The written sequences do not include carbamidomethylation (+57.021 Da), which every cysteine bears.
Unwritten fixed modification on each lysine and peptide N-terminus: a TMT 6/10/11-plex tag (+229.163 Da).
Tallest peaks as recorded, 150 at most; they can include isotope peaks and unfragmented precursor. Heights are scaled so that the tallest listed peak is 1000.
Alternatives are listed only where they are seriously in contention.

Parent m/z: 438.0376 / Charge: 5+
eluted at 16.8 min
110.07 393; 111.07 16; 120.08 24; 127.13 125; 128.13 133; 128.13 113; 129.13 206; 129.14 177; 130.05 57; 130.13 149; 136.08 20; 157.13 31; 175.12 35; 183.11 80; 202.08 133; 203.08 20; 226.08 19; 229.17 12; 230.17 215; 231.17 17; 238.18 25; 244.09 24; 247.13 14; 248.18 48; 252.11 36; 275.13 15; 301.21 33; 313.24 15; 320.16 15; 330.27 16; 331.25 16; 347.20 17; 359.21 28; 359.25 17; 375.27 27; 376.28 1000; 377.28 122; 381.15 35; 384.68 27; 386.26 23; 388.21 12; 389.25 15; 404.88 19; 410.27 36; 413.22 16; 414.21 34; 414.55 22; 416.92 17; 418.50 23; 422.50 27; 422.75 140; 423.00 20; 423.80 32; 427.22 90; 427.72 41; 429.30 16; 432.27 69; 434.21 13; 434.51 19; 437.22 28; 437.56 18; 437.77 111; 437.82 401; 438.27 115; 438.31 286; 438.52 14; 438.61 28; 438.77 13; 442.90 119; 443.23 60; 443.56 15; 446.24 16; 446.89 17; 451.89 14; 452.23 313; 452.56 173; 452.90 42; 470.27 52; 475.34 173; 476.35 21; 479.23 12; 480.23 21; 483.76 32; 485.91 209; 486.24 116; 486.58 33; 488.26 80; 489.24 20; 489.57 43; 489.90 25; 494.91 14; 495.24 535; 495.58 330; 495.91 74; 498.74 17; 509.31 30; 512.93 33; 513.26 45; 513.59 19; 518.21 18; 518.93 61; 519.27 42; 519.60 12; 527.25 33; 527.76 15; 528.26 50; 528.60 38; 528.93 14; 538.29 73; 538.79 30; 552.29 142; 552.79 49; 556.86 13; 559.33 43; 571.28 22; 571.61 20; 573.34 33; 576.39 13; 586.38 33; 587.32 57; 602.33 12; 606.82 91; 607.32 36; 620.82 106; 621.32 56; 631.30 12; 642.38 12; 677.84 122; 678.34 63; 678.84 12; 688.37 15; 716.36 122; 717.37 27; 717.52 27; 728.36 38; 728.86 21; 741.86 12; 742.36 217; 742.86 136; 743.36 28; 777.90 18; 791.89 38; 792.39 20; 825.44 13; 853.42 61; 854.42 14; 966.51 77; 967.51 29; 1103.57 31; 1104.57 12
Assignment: EEVEHLHHNEVEVK, probability 99%
Molecular formula: C90[13C]8H154N24[15N]2O30
Calculated monoisotopic mass: 2185.1533 Da
Precursor error: -0.8 ppm
Explained intensity: 64%
Ion assignments:
- 376.28: y1
- 475.34: y2
- 238.18: y2^2+
- 359.21: b1
- 488.26: b2
- 587.32: b3
- 716.36: b4
- 853.42: b5
- 427.22: b5^2+
- 966.51: b6
- 483.76: b6^2+
- 1103.57: b7
- 552.29: b7^2+
- 620.82: b8^2+
- 414.21: b8^3+
- 677.84: b9^2+
- 452.23: b9^3+
- 742.36: b10^2+
- 495.24: b10^3+
- 791.89: b11^2+
- 528.26: b11^3+
- 571.28: b12^3+
- 359.25: y1-NH3
- 586.38: y3-H2O
- 559.33: a3
- 688.37: a4
- 226.08: internal NE-H2O
- 244.09: internal NE
- 247.13: internal HH-CO
- 252.11: internal HN
- 275.13: internal HH
- 381.15: internal HNE
- 388.21: internal HLH
- 518.21: internal HHNE
- 110.07: immonium H
- 230.17: intact tag
- 127.13: reporter ion
- 128.13: reporter ion
- 128.13: reporter ion
- 129.13: reporter ion
- 129.14: reporter ion
- 130.13: reporter ion
- 111.07: immonium H iso1
- 231.17: intact tag iso1
- 377.28: y1 iso1
- 414.55: b8^3+ iso1
- 427.72: b5^2+ iso1
- 452.56: b9^3+ iso1
- 452.90: b9^3+ iso2
- 476.35: y2 iso1
- 495.58: b10^3+ iso1
- 495.91: b10^3+ iso2
- 528.60: b11^3+ iso1
- 528.93: b11^3+ iso2
- 552.79: b7^2+ iso1
- 571.61: b12^3+ iso1
- 621.32: b8^2+ iso1
- 678.34: b9^2+ iso1
- 678.84: b9^2+ iso2
- 717.37: b4 iso1
- 742.86: b10^2+ iso1
- 743.36: b10^2+ iso2
- 792.39: b11^2+ iso1
- 854.42: b5 iso1
- 967.51: b6 iso1
- 1104.57: b7 iso1

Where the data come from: The sample was sourced from Chryseobacterium sp. P567. Sample conditions: strain: WX1; material: cells; time: 24 h; medium: doxycycline degradation medium. The digestion used trypsin. For these measurements the instrument was Orbitrap Exploris 480 and fragmentation was done by HCD.